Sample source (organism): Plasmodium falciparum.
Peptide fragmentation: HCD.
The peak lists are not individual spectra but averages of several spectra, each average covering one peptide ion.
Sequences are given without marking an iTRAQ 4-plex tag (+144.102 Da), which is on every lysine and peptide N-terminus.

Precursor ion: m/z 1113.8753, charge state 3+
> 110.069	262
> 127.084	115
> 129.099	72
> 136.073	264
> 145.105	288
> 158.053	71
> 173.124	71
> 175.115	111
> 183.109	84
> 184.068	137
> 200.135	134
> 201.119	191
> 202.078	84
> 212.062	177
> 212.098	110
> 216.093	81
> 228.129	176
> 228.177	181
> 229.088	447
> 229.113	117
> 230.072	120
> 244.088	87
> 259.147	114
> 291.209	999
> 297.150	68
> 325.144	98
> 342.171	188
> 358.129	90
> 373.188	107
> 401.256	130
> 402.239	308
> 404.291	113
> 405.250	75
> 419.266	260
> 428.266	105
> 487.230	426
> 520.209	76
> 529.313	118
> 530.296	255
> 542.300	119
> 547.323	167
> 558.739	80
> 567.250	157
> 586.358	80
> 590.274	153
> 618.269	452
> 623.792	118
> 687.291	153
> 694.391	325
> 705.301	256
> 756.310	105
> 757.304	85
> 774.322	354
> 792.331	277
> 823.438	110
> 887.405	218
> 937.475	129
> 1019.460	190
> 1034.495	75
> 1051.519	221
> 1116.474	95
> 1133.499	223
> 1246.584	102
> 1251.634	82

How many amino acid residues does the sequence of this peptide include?
Residues: 27.

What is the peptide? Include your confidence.
NNNMSSINNLIDIDNNGTSINNEFQQK
Confidence: 0.99
Runners-up: none found

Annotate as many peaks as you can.
| m/z | ion |
|---|---|
| 145.105 | tag ion |
| 173.124 | internal SI-28 |
| 183.109 | internal SI-18 |
| 200.135 | internal IN-28 |
| 201.119 | internal SI |
| 202.078 | internal DN-28 |
| 216.093 | internal NE-28 |
| 228.129 | internal IN |
| 229.088 | internal NN |
| 229.113 | internal ID |
| 230.072 | internal DN |
| 244.088 | internal NE |
| 259.147 | b1 |
| 291.209 | y1 |
| 342.171 | internal INN |
| 358.129 | internal NNE |
| 373.188 | b2 |
| 401.256 | y2-18 |
| 402.239 | y2-17 |
| 419.266 | y2 |
| 487.230 | b3 |
| 529.313 | y3-18 |
| 530.296 | y3-17 |
| 547.323 | y3 |
| 590.274 | a4 |
| 618.269 | b4 |
| 687.291 | b5-18 |
| 694.391 | y4 |
| 705.301 | b5 |
| 774.322 | b6-18 |
| 792.331 | b6 |
| 823.438 | y5 |
| 887.405 | b7-18 |
| 937.475 | y6 |
| 1019.460 | b8 |
| 1034.495 | y7-17 |
| 1051.519 | y7 |
| 1116.474 | b9-17 |
| 1133.499 | b9 |
| 1246.584 | b10 |
| 1251.634 | y9 |